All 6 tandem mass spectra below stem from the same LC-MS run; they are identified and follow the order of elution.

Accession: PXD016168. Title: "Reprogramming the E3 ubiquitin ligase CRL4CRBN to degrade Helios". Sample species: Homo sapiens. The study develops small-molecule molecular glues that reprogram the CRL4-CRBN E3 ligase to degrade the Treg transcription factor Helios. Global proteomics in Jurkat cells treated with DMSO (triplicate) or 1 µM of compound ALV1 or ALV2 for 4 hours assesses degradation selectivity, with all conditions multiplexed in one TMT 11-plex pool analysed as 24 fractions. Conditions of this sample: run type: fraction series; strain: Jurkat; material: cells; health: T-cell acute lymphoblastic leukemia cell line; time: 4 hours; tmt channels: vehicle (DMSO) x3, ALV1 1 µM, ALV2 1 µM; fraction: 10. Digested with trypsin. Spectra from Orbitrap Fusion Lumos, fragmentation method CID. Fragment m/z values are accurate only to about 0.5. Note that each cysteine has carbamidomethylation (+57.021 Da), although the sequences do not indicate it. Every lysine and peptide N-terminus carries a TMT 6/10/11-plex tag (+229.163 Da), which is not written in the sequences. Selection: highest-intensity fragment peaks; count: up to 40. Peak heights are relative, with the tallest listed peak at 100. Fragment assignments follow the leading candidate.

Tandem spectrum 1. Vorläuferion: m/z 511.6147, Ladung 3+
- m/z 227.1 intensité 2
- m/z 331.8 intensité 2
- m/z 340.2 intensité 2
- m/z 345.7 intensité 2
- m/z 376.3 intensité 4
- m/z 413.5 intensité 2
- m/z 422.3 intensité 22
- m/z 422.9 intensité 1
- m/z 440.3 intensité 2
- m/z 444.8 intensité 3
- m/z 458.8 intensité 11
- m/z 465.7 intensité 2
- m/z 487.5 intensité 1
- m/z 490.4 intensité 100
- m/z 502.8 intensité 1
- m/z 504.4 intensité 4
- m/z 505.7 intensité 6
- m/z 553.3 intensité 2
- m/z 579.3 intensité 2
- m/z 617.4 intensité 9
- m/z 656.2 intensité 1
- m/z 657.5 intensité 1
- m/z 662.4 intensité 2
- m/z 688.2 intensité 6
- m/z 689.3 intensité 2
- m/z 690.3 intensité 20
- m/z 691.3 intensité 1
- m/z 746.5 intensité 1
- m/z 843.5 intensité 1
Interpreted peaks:
  376.3 y1
  422.3 y5++
  458.8 b5++
  490.4 y6++
  504.4 y2
  505.7 p-H2O+++
  553.3 b2
  579.3 b7++
  617.4 y3
  690.3 b3
  691.3 b3 M+1
  746.5 y4
  843.5 y5
Proposed sequence: CYHPELQK (99%)

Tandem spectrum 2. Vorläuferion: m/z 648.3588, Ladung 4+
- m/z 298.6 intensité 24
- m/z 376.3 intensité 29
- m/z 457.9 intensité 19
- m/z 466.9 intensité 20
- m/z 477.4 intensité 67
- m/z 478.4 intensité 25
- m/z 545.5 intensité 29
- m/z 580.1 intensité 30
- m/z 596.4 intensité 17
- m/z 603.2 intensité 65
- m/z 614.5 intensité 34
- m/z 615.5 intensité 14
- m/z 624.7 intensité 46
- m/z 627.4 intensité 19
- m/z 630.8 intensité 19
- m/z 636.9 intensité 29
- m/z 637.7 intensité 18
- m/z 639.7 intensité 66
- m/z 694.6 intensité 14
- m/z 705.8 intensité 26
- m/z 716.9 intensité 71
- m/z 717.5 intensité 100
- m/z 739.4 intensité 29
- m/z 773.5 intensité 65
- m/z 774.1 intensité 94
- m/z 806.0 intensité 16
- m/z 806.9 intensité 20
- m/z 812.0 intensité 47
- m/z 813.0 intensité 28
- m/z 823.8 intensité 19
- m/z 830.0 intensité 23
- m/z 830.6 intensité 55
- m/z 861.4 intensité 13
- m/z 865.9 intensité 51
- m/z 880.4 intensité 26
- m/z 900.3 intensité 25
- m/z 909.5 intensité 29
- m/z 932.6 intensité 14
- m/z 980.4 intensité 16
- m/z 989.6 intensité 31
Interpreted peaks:
  376.3 y1
  466.9 y6++
  477.4 y2
  478.4 y2 M+1
  545.5 b6++
  580.1 y8++
  596.4 y3-H2O
  603.2 b7++
  614.5 y3
  615.5 y3 M+1
  716.9 b9++
  739.4 b16+++
  773.5 b10++
  830.0 b11++
  861.4 y5
  865.9 b12++
  909.5 b13++
  932.6 y6
Proposed sequence: TQASKDDLDLIASCHTK (99%)

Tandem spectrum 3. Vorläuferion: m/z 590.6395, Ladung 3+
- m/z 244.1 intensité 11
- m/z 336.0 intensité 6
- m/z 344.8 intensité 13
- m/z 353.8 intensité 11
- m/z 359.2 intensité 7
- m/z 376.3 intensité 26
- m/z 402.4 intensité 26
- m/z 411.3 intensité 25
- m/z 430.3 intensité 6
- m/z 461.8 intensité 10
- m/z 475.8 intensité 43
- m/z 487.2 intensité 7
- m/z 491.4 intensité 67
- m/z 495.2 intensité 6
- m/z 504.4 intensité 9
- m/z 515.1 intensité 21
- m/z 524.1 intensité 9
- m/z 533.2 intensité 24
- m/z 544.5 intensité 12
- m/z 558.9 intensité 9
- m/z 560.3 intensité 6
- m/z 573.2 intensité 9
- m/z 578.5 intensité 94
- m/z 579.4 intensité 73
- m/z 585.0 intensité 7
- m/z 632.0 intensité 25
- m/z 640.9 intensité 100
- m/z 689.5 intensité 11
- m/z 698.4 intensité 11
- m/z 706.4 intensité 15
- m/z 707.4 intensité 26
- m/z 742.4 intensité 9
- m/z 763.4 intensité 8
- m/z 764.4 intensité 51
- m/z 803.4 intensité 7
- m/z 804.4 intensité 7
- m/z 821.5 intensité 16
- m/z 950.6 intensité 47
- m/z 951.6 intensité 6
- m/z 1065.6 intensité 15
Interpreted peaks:
  244.1 y4++
  359.2 y3
  411.3 b2-H2O or b6-H2O++
  487.2 y4
  504.4 b7-H2O++
  515.1 y8++
  706.4 b10++
  742.4 b5
  821.5 b6-H2O
Proposed sequence: QAPESPWEEQLAR (90%)

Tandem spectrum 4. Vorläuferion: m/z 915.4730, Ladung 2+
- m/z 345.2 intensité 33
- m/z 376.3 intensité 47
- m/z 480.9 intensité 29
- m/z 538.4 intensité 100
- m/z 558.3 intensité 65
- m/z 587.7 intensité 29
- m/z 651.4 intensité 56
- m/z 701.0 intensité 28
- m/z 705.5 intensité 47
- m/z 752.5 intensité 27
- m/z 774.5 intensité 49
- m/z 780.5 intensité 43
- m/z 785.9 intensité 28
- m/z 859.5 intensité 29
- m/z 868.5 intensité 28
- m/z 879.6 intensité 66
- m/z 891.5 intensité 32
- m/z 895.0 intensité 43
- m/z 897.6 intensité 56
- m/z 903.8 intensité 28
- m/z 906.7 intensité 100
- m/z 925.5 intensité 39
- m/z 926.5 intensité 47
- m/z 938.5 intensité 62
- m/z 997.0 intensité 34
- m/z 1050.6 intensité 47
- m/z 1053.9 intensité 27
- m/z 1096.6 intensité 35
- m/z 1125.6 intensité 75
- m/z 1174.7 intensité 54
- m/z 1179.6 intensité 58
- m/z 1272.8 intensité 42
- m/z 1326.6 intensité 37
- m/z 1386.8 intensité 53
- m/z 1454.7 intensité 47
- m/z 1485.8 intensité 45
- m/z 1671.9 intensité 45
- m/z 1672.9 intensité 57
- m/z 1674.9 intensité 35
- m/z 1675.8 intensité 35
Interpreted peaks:
  345.2 b1
  376.3 y1
  558.3 b3
  651.4 y3
  705.5 b4
  774.5 b5-H2O
  780.5 y4
  906.7 p-H2O++
  1050.6 b7
  1125.6 y7
  1179.6 b8
  1272.8 y8
  1326.6 b9
  1386.8 y9
  1454.7 b10
  1485.8 y10
Proposed sequence: DVNFSEEEFQK (99%)

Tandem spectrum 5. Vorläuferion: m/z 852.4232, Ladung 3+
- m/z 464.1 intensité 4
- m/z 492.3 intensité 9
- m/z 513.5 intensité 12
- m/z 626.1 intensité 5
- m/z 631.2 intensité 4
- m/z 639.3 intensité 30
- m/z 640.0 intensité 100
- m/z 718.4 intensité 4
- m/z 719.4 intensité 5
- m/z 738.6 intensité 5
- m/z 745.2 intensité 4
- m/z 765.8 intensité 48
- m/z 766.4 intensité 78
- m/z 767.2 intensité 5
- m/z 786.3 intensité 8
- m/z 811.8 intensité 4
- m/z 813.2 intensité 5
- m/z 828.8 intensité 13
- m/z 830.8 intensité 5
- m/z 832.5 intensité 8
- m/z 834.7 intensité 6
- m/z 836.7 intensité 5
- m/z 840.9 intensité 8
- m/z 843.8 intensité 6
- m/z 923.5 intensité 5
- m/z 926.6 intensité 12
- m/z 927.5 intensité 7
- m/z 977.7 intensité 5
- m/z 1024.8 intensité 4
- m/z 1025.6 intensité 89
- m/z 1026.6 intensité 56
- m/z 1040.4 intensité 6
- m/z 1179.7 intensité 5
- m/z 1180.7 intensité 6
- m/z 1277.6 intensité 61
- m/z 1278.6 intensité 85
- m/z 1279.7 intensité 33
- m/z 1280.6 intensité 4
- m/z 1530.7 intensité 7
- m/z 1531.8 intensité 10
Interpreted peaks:
  492.3 y4
  513.5 b7++
  639.3 y11++
  640.0 b10++
  718.4 y6
  765.8 y14++
  926.6 b6
  927.5 b6 M+1
  1025.6 b7
  1026.6 b7 M+1
  1179.7 b9
  1277.6 y11
  1278.6 b10
  1279.7 b10 M+1
  1530.7 y14
Proposed sequence: IPLEDEVPGVPGEM[Oxidation]EPEPGYR (90%)

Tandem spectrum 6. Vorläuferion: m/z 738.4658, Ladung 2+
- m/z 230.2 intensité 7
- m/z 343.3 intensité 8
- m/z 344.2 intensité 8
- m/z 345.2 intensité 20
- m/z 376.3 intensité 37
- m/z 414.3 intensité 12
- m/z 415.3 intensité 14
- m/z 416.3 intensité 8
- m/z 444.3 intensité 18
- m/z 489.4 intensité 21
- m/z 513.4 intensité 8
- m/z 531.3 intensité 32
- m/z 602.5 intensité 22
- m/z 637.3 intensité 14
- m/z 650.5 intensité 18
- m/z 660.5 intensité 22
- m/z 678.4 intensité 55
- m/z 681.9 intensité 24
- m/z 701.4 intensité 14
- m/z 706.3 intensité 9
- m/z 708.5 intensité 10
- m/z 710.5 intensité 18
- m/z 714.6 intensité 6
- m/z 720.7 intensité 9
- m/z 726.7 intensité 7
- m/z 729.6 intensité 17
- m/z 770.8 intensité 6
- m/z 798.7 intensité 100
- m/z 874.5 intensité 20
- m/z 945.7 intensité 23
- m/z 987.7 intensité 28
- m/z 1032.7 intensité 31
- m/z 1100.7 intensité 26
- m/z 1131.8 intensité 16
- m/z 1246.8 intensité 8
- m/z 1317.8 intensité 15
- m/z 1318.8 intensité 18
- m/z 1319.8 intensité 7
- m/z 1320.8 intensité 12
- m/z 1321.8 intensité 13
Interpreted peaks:
  345.2 b1
  376.3 y1
  444.3 b2
  489.4 y2
  513.4 b3-H2O
  531.3 b3
  602.5 y3
  650.5 a4
  660.5 b4-H2O
  678.4 b4
  701.4 y4
  729.6 p-H2O++
  798.7 y5
  874.5 b6
  945.7 y6
  987.7 b7
  1032.7 y7
  1100.7 b8
  1131.8 y8
Proposed sequence: DVSFPVLIK (99%)